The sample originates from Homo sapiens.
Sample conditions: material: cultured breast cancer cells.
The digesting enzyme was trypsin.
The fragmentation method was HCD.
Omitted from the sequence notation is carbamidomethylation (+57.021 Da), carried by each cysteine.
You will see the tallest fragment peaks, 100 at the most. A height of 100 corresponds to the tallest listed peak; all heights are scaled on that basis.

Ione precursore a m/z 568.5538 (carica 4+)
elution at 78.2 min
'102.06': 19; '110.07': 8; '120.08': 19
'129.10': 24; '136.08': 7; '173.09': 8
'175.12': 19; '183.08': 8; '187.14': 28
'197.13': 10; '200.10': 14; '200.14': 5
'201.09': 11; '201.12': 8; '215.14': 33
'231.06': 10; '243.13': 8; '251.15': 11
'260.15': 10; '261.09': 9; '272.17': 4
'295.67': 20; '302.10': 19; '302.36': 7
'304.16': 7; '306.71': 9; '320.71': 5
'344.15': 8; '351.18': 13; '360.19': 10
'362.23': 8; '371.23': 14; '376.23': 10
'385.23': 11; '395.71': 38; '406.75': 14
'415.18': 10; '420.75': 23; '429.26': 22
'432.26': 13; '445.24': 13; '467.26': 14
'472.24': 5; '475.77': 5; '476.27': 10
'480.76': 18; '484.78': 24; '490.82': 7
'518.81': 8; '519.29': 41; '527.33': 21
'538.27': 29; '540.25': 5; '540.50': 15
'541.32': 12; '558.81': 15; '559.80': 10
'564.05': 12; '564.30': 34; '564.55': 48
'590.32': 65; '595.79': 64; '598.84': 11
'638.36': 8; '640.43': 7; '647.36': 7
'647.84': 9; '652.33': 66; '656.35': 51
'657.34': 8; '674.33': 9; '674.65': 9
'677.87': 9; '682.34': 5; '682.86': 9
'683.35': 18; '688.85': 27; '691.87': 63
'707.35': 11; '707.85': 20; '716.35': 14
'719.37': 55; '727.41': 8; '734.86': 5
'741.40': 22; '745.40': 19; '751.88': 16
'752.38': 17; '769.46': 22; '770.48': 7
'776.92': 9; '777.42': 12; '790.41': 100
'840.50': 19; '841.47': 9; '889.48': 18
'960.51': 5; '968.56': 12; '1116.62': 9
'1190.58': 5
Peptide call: LRKELEAQLDDAVAEASKER, probability 99%
Elemental formula: C95H163N29O35 | Monoisotopic mass: 2270.1866 Da | Matched intensity: 75% | Backbone bonds with an ion: 16 of 19 | Precursor neutral mass: 2270.186 Da | Residues the ladder does not order: L1-E4
Peak labels:
102.06,imm(E)
173.09,internal EA-CO
175.12,y1
183.08,internal EA-H2O
200.10,internal AQ
201.09,internal EA
215.14,internal EL-CO
231.06,internal DD
243.13,internal EL
260.15,y4 2+
295.67,y5 2+
302.10,internal DDA
304.16,y2
320.71,b5 2+
344.15,internal LDD
351.18,y6-H2O 2+
360.19,y6 2+
376.23,b6-H2O 2+
385.23,b6 2+
395.71,y7 2+
415.18,internal LDDA
420.75,b7 2+
432.26,y3
445.24,y8 2+
475.77,b8-H2O 2+
476.27,b8-NH3 2+
480.76,y9 2+
484.78,b8 2+
519.29,y4
527.33,b4
538.27,y10 2+
541.32,b9 2+
564.05,parent-H2O 4+
564.30,parent-NH3 4+
564.55,parent-NH3 4+ M+1
590.32,y5
595.79,y11 2+
598.84,b10 2+
647.84,b11-NH3 2+
652.33,y12 2+
656.35,b11 2+
682.86,b12-H2O 2+
683.35,b12-NH3 2+
691.87,b12 2+
707.35,y13-H2O 2+
707.85,y13-NH3 2+
716.35,y13 2+
719.37,y6
741.40,b13 2+
751.88,y14 2+
752.38,y14 2+ M+1
769.46,b6
776.92,b14 2+
777.42,b14 2+ M+1
790.41,y7
840.50,b7
889.48,y8
960.51,y9
968.56,b8